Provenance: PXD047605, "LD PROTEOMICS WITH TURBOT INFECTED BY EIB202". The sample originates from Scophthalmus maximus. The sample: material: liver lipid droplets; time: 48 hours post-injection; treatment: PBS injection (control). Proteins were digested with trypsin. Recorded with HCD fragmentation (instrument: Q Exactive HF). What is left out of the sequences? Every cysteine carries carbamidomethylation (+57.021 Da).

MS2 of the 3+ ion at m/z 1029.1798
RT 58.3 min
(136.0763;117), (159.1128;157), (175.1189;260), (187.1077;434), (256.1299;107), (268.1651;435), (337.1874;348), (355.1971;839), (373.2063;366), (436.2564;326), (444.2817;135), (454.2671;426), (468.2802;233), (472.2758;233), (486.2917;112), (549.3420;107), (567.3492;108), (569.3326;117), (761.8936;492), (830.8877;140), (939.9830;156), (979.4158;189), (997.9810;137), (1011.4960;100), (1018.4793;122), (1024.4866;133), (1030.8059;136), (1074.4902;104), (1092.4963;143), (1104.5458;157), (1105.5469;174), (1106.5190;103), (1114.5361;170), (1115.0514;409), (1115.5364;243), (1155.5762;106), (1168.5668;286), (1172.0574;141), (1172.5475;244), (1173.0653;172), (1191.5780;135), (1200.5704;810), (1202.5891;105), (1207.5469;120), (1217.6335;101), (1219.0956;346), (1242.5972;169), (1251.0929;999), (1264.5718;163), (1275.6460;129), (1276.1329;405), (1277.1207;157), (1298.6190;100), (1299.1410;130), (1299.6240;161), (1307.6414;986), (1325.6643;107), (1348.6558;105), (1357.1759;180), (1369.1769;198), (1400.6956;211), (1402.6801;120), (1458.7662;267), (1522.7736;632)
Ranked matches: {"VSVSVITGDSFDEQVPAHLNQM[Oxidation]VAELQR": "90%"}
Modified residues: oxidation on M22 | Chemical formula: C132H213N37O46S | Calculated mass: 3084.5186 Da | Mass error: -0.3 ppm | Explained intensity: 63% | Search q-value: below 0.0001 | Order not fixed by the main ion series: V1-S2, S10-D12, E13-V15, P16-H18, N20-Q27
Fragment matches:
159.1128,a(2)
175.1189,y(1)
187.1077,b(2)
268.1651,b(3)-H2O
355.1971,b(4)-H2O
373.2063,b(4)
444.2817,a(5)
454.2671,b(5)-H2O
472.2758,b(5)
567.3492,b(6)-H2O
761.8936,y(13)++
939.9830,y(16)++
1104.5458,y(9)
1105.5469,y(19)-H2O++
1114.5361,y(19)++
1168.5668,y(21)-CH4SO++
1172.0574,y(20)++
1191.5780,y(21)-H2O++
1200.5704,y(21)++
1217.6335,y(10)
1219.0956,y(22)-CH4SO++
1242.5972,y(22)-NH3++
1251.0929,y(22)++
1298.6190,y(23)-H2O++
1299.1410,y(23)-NH3++
1307.6414,y(23)++
1348.6558,y(24)-NH3++
1357.1759,y(24)++
1400.6956,y(25)++
1522.7736,y(13)